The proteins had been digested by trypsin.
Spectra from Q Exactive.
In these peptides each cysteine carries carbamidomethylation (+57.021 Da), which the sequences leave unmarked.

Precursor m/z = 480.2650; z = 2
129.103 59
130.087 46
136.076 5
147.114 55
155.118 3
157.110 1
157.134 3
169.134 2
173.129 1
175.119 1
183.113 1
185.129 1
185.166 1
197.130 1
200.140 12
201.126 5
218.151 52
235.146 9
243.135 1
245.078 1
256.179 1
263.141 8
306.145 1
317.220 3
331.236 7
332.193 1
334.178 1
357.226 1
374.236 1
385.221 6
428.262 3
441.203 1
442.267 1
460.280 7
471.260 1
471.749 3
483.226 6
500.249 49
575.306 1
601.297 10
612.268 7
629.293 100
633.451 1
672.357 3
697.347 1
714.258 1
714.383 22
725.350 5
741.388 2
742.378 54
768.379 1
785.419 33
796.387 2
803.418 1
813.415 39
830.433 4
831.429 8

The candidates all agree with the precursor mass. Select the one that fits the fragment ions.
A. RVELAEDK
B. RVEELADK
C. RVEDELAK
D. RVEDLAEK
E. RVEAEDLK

C, peptide RVEDELAK. b and y ions matched: 6 for A, 6 for B, 12 for C, 8 for D and 6 for E.

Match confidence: confident
Interpreted peaks:
ion	m/z
b5+	629.29
y1-H2O+	129.10
y1+	147.11
b6+	742.38
y2+	218.15
b4+	500.25
y1-NH3+	130.09
b7+	813.42
a7+	785.42
a6+	714.38
y2-H2O+	200.14
a5+	601.30
b5-NH3+	612.27
y4+	460.28
y3+	331.24
b4-NH3+	483.23
b3+	385.22
y2-NH3+	201.13
b6-NH3+	725.35
precursor-NH3++	471.75
internal LA-CO	157.13
b7-NH3+	796.39
y4-H2O+	442.27
y7+	803.42
precursor-H2O++	471.26
internal ED	245.08
internal LA	185.13
a3+	357.23
y5+	575.31
internal EL	243.14
b5-H2O++	306.15
b2+	256.18